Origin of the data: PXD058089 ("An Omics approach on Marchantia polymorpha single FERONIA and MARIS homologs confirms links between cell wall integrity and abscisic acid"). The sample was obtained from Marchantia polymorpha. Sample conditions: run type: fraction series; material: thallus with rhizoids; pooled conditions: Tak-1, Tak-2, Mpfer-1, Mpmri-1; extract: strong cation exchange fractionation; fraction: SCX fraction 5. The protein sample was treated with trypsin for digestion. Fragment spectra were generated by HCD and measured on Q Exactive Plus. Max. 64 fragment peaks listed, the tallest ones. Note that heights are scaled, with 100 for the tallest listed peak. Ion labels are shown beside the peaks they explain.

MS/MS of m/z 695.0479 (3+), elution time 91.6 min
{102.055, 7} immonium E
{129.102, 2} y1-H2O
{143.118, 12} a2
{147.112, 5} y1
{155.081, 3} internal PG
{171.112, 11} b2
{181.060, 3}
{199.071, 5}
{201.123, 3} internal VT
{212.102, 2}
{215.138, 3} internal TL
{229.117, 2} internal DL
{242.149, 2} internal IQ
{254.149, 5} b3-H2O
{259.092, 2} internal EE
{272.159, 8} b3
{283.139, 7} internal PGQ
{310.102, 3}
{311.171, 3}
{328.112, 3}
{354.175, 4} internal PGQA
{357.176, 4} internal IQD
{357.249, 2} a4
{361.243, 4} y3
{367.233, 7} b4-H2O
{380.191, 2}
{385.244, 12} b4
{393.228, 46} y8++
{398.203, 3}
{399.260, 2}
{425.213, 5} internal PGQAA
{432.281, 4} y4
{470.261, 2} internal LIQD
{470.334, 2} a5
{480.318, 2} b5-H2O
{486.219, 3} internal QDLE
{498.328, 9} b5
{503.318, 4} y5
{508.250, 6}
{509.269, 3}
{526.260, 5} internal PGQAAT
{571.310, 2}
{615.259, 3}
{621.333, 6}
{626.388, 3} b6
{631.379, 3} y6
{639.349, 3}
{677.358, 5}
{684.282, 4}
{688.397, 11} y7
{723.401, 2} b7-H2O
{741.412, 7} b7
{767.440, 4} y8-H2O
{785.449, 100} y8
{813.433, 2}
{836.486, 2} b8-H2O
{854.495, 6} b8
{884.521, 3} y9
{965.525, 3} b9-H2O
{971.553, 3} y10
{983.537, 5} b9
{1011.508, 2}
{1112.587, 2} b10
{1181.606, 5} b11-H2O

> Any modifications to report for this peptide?
No, none to report.

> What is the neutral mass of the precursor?
Evaluating 3 × (m/z − 1.00728) gives 2082.122 Da.

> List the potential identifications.
AVTLIQDLEESVPGQAATIK (prob. 99%)

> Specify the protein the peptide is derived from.
Uncharacterized protein (AXG93_3037s1000, A0A176WL31), residues 264 to 283 (shared; other genes: 1).

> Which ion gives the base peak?
m/z 785.449, ion y8, the last 8 residues (PGQAATIK), charge 1+.

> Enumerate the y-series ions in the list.
y1, y3, y4, y5, y6, y7, y8, y9 and y10.